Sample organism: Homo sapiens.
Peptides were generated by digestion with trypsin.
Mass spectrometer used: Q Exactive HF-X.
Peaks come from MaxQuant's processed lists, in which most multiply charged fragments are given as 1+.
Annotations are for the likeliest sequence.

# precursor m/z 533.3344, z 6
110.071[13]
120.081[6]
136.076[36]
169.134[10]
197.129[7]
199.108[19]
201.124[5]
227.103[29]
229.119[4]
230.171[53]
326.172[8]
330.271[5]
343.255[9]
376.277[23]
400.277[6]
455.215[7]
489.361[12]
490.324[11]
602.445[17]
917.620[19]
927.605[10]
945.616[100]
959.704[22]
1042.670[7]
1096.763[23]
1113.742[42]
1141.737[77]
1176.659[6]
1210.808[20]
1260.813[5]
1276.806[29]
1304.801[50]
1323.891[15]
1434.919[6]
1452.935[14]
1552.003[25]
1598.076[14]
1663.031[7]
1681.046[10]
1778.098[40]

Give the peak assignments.
110.071 [immonium H]; 136.076 [immonium Y]; 169.134 [internal PV-CO]; 197.129 [internal PV]; 199.108 [internal PE-CO]; 201.124 [internal IS]; 227.103 [internal PE]; 229.119 [internal EV]; 230.171 [intact tag]; 326.172 [internal PEV]; 376.277 [y1]; 400.277 [b2]; 455.215 [internal PEVE]; 489.361 [y2]; 602.445 [y3]; 917.620 [a5]; 927.605 [b5-H2O]; 945.616 [b5]; 959.704 [y4]; 1042.670 [b6]; 1096.763 [y5]; 1113.742 [a7]; 1141.737 [b7]; 1210.808 [y6]; 1276.806 [a8]; 1304.801 [b8]; 1323.891 [y7]; 1434.919 [y8-H2O]; 1452.935 [y8]; 1552.003 [y9]; 1663.031 [y10-H2O]; 1681.046 [y10]; 1778.098 [y11]

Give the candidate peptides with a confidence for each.
(tmt)-GISTK(tmt)PVYIPEVELNHK(tmt)LIK(tmt)
Probability: 0.98